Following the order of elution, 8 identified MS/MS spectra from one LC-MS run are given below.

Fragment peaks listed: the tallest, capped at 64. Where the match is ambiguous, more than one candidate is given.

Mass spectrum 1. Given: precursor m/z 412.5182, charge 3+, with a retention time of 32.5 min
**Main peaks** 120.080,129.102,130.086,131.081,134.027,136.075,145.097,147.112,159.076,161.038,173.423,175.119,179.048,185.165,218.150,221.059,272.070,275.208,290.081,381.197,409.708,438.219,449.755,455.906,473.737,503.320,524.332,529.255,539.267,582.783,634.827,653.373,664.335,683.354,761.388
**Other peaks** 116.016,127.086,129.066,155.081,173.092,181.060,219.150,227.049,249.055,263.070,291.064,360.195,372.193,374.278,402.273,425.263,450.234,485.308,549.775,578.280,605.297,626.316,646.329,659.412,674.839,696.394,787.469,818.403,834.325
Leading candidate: C[+58.0055]QAGGPC[+58.0055]EVKK (confidence 90%)
Neutral mass: 1234.533 Da
Fragment assignments:
y1-H2O: 129.102
y1-NH3: 130.086
a1: 134.027
y1: 147.112
b2-H2O: 272.070
y2: 275.208
b2: 290.081
y6-H2O++: 372.193
y3: 374.278
y6++: 381.197
y7++: 409.708
y8++: 438.219
y9++: 473.737
y4-H2O: 485.308
y4: 503.320
y10-NH3++: 529.255
y5-H2O: 646.329
y5: 664.335
y6: 761.388
y7: 818.403

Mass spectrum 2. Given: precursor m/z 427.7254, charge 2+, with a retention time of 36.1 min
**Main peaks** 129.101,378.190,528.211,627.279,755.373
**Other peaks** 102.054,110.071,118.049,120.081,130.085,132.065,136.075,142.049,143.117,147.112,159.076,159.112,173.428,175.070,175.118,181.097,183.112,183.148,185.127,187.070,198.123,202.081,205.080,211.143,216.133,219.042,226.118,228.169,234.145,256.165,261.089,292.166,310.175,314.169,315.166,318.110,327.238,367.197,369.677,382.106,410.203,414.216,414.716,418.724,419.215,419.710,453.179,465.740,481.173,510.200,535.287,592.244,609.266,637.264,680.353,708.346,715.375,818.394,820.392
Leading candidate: VKVC[+58.0055]GYK (confidence 90%)
Neutral mass: 853.436 Da
Fragment assignments:
y1-H2O: 129.101
y1-NH3: 130.085
imm Y: 136.075
y1: 147.112
b2-NH3: 211.143
int. C[+58.0055]G: 219.042
b2: 228.169
int. VC[+58.0055]: 261.089
y2-H2O: 292.166
y2: 310.175
int. VC[+58.0055]G: 318.110
b3: 327.238
y3: 367.197
y6-NH3++: 369.677
y6++: 378.190
int. C[+58.0055]GY: 382.106
p-H2O++: 418.724
p-NH3++: 419.215
int. VC[+58.0055]GY: 481.173
y4-H2O: 510.200
y4: 528.211
y5: 627.279
y6: 755.373

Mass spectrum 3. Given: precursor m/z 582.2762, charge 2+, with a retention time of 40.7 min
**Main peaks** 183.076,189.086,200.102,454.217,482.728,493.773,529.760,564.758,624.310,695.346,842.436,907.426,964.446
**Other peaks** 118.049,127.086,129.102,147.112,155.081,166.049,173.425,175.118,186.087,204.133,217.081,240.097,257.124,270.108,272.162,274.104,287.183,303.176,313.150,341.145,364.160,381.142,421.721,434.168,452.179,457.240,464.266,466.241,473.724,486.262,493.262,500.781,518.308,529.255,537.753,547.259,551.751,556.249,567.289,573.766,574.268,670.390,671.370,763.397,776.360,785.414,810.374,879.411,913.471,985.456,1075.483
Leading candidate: AQGPDAGTYGAR (confidence 99%)
Formula: C48H74N16O18 | Neutral mass: 1162.538 Da
Fragment assignments:
int. GP-CO: 127.086
int. GP: 155.081
y1: 175.118
b2-NH3: 183.076
int. QG: 186.087
b2: 200.102
b3-NH3: 240.097
b3: 257.124
int. GPD: 270.108
y3: 303.176
int. GPDA: 341.145
b5-NH3: 452.179
y9++: 454.217
y4: 466.241
y10-H2O++: 473.724
y10++: 482.728
y11-H2O++: 537.753
y5: 567.289
p-NH3++: 573.766
p-NH3++ M+1: 574.268
y6: 624.310
y7: 695.346
y8: 810.374
y9: 907.426
y10: 964.446
y11-NH3: 1075.483

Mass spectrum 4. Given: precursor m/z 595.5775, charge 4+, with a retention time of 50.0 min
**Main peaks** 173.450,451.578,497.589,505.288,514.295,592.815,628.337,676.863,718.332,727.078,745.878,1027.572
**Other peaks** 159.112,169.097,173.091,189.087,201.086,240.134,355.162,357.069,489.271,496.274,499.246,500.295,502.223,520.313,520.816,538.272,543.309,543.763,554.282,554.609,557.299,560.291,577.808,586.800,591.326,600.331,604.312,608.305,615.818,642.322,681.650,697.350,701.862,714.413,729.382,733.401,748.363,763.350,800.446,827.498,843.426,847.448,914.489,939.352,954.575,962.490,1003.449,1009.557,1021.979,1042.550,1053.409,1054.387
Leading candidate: AETAKVEGKLPAAAGGQEKPAVEK (confidence 90%)
Formula: C103H175N29O35 | Neutral mass: 2378.281 Da
Fragment assignments:
int. PA: 169.097
a2: 173.091
b2: 201.086
int. PAA: 240.134
b4-H2O: 355.162
y14+++: 451.578
y15+++: 489.271
b10-H2O++: 505.288
b10++: 514.295
y5: 543.309
y11++: 557.299
p-NH3++++: 591.326
y12++: 592.815
b6: 600.331
y13++: 628.337
y14++: 676.863
y22+++: 727.078
b7: 729.382
y15++: 733.401
y7: 800.446
b9: 914.489
b10-H2O: 1009.557
b10: 1027.572
y10: 1042.550

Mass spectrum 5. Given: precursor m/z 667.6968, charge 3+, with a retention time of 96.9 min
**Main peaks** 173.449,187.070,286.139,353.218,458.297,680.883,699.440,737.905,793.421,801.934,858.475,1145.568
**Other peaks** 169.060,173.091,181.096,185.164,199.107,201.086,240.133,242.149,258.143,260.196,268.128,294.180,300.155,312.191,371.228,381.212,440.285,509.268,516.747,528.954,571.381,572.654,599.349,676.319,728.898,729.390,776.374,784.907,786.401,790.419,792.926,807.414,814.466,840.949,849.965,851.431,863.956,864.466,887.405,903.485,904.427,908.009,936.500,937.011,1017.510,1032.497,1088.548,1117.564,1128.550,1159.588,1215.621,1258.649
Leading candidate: EGVIQNYNRIDGAIPTIK (confidence 99%)
Formula: C88H145N25O28 | Neutral mass: 2000.069 Da
Fragment assignments:
b2-H2O: 169.060
int. PT-H2O: 181.096
b2: 187.070
int. PT: 199.107
int. IQ: 242.149
a3: 258.143
y2: 260.196
b3-H2O: 268.128
b3: 286.139
int. IPT-H2O: 294.180
int. IPT: 312.191
b4-H2O: 381.212
y4-H2O: 440.285
y4: 458.297
b5-H2O: 509.268
y5: 571.381
y15+++: 572.654
y11++: 599.349
y12++: 680.883
y7: 699.440
y13-H2O++: 728.898
y13-NH3++: 729.390
y13++: 737.905
y14-H2O++: 792.926
y14-NH3++: 793.421
y14++: 801.934
y8: 814.466
y15-NH3++: 849.965
y15++: 858.475
y16++: 908.009

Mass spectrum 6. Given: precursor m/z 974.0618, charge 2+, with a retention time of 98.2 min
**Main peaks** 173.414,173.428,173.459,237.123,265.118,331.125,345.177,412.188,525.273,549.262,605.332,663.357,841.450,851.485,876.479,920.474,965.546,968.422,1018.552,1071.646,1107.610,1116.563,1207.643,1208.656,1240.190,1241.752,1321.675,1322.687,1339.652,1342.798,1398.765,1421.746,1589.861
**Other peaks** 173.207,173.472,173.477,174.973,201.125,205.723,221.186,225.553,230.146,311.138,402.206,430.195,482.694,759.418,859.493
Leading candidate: TKDFITAVDEKNIILVK (confidence 90%)
Formula: C89H151N21O27 | Neutral mass: 1946.109 Da
Fragment assignments:
b3: 345.177
b5: 605.332
b15++: 851.485
y15++: 859.493
b8: 876.479
p-NH3++: 965.546
y9: 1071.646
y11: 1241.752
y12: 1342.798

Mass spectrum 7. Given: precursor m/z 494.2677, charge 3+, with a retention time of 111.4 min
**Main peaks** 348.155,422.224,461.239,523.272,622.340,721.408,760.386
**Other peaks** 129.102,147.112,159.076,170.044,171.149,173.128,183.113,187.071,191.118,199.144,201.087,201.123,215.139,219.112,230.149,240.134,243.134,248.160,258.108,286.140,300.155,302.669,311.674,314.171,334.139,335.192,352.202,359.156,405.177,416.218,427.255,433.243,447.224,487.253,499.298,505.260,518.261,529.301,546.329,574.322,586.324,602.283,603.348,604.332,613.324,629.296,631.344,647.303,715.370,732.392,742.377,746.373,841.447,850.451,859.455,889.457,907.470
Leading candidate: FAELLGEVVTSSTK (confidence 99%)
Formula: C66H109N15O23 | Neutral mass: 1479.781 Da
Fragment assignments:
y1-H2O: 129.102
y1: 147.112
int. GE-CO: 159.076
int. VV-CO: 171.149
int. VT-CO: 173.128
int. VT-H2O: 183.113
int. GE: 187.071
a2: 191.118
int. VV: 199.144
int. AE: 201.087
int. VT: 201.123
int. EL-CO: 215.139
b2: 219.112
y2-H2O: 230.149
int. EL: 243.134
y2: 248.160
int. GEV: 286.140
int. LGE: 300.155
y6-H2O++: 302.669
y6++: 311.674
int. AEL: 314.171
y3: 335.192
b3: 348.155
y7-H2O++: 352.202
y4: 422.224
int. AELL: 427.255
a4: 433.243
b4: 461.239
y5-H2O: 505.260
y5: 523.272
a5: 546.329
b5: 574.322
a6: 603.348
y6-H2O: 604.332
y6: 622.340
b6: 631.344
y7: 721.408
a7: 732.392
b7-H2O: 742.377
b7: 760.386
b8-H2O: 841.447
y8: 850.451
b8: 859.455
y9-H2O: 889.457
y9: 907.470

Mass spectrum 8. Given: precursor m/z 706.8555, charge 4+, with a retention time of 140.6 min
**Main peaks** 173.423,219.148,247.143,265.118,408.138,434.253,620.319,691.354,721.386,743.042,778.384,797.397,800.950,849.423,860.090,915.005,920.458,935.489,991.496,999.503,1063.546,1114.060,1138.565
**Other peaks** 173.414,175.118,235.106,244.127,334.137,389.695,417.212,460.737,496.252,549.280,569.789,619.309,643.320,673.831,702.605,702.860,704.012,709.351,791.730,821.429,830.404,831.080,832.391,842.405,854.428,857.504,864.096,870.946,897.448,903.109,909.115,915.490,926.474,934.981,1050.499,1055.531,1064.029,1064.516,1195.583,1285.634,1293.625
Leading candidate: VFSTYTQEQVDKIFFAAASAADKMR (confidence 99%)
Formula: C127H194N32O39S | Neutral mass: 2823.393 Da
Fragment assignments:
y1: 175.118
a2: 219.148
int. FS: 235.106
int. DK: 244.127
b2: 247.143
int. TY: 265.118
y7++: 389.695
b4-H2O: 417.212
y3: 434.253
y9++: 460.737
y10++: 496.252
y4: 549.280
y11++: 569.789
y5: 620.319
y12++: 643.320
y6: 691.354
y20+++: 743.042
y7: 778.384
y21+++: 797.397
y15++: 821.429
y22+++: 831.080
y8-NH3: 832.391
y8: 849.423
y23+++: 860.090
y24+++: 909.115
y9: 920.458
y17-NH3++: 926.474
y17++: 934.981
y17++ M+1: 935.489
y10: 991.496
y18++: 999.503
y19++: 1063.546
y20++: 1114.060
y11: 1138.565
y21++: 1195.583
y12: 1285.634

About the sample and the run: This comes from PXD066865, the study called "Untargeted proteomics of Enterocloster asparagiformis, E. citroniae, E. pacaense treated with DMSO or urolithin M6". Conditions of this sample: material: cell lysate; treatment: vehicle (DMSO); time: 4 h. Peptides were generated by digestion with trypsin. Spectra were acquired on Orbitrap Fusion.